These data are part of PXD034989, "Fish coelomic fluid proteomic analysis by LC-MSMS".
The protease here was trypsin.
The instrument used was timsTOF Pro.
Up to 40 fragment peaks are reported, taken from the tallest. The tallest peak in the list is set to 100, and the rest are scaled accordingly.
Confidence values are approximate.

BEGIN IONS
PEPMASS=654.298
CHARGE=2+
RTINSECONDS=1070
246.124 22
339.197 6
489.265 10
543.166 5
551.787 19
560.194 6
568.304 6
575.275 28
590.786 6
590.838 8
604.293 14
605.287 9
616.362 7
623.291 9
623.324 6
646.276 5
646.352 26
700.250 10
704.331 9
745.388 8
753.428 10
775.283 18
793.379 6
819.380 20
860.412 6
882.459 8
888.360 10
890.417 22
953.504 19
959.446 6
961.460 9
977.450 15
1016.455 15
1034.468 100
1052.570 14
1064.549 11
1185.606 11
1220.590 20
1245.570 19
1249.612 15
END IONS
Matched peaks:
mz,ion
489.265,y(5)+
604.293,y(6)+ +D
819.380,y(8)+ +NT
890.417,y(9)+ +A
977.450,y(10)+ +S
1034.468,y(11)+ +G
959.446,y(10)-H2O+
1016.455,y(11)-H2O+
246.124,a(2)+
Rank 1: C[Carbamidomethyl]IGSANTDGGDIK (prob. 0.99)
Modified residues: carbamidomethylation on C1; Calculated monoisotopic mass: 1306.5823 Da; Backbone bonds with an ion: 6 of 12; Precursor neutral mass: 1306.581 Da